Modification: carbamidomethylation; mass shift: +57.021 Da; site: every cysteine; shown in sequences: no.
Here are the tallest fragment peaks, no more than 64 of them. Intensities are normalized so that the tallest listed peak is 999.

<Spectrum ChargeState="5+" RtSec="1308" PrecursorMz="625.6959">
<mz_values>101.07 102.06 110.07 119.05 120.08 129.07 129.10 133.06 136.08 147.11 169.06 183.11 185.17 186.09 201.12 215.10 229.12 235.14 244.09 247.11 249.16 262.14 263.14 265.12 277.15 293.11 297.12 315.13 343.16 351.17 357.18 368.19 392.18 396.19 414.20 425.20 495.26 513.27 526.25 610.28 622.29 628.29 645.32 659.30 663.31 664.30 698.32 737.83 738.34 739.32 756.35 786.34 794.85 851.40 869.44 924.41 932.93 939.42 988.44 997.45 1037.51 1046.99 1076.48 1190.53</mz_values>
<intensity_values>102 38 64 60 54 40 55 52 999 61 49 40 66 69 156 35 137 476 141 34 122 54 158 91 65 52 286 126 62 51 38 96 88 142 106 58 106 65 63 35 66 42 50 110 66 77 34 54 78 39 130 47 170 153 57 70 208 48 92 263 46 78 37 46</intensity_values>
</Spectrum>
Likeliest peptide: EGQVVDQIYVEYINFHNHFEHTYDK (99%)
Theoretical neutral mass: 3123.4363 Da; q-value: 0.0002; Protein: Osmiophilic body protein G377 (PF3D7_1250100, Q8I4T3); Position in protein: 1835-1859; Taxon: Plasmodium falciparum; Order taken from the database: E1-Q3, F19-E20
Ions assigned: imm Q at 101.07, a1 at 102.06, imm H at 110.07, imm F at 120.08, y1-H2O at 129.10, imm Y at 136.08, y1 at 147.11, b2-H2O at 169.06, int GQ at 186.09, int VE-CO at 201.12, int VD at 215.10, int VE at 229.12, int YV-CO at 235.14, int DQ at 244.09, int TY-H2O at 247.11, int IY-CO at 249.16, y2 at 262.14, int YV at 263.14, int TY at 265.12, int IY at 277.15, int EY at 293.11, b3-H2O at 297.12, b3 at 315.13, int VDQ at 343.16, int DQI at 357.18, int YVE at 392.18, b4-H2O at 396.19, b4 at 414.20, y3 at 425.20, b5-H2O at 495.26, b5 at 513.27, y4 at 526.25, b6-H2O at 610.28, y14^3+ at 622.29, b6 at 628.29, y5 at 663.31, y10^2+ at 664.30, y16^3+ at 698.32, y11^2+ at 737.83, b7-H2O at 738.34, b7 at 756.35, y12-NH3^2+ at 786.34, y12^2+ at 794.85, y13^2+ at 851.40, b8 at 869.44, y14-NH3^2+ at 924.41, y14^2+ at 932.93, y7 at 939.42, y15-H2O^2+ at 988.44, y15^2+ at 997.45, y16^2+ at 1046.99, y8 at 1076.48, y9 at 1190.53

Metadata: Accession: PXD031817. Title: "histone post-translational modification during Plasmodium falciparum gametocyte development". The sample under study is from Plasmodium falciparum 3D7. Digestion: trypsin. The mass spectrometer used for acquisition was Q Exactive Plus.